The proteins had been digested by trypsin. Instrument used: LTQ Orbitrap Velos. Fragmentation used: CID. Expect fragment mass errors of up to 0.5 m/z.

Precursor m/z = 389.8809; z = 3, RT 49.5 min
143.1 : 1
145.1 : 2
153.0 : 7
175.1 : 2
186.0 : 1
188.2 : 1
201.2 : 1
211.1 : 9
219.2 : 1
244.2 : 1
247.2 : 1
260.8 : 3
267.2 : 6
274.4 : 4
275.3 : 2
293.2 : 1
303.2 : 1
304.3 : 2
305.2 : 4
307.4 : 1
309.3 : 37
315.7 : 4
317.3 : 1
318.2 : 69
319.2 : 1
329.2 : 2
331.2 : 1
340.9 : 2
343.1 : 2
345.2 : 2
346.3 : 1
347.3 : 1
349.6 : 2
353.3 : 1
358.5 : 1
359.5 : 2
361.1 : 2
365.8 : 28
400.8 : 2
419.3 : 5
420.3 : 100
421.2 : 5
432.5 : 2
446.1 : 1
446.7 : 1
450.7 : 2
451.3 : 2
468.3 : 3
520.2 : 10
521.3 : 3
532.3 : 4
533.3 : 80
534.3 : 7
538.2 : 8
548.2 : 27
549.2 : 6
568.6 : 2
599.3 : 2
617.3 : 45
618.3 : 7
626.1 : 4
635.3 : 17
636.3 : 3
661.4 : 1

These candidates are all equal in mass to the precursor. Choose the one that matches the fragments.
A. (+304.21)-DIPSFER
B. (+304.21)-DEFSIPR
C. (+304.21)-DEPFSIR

A
Looking at matched b and y ions, we get 9 for A, 3 for B and 4 for C.

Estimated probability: 99%
Fragment assignments: y2 at 304.3; y3 at 451.3; y4 at 538.2; y5 at 635.3; y5^2 at 318.2; b1 at 420.3; b2 at 533.3; y4-H2O at 520.2; y5-H2O^2 at 309.3; y6-H2O^2 at 365.8; b1 13C at 421.2; y4-H2O 13C at 521.3; b2 13C at 534.3; y5 13C at 636.3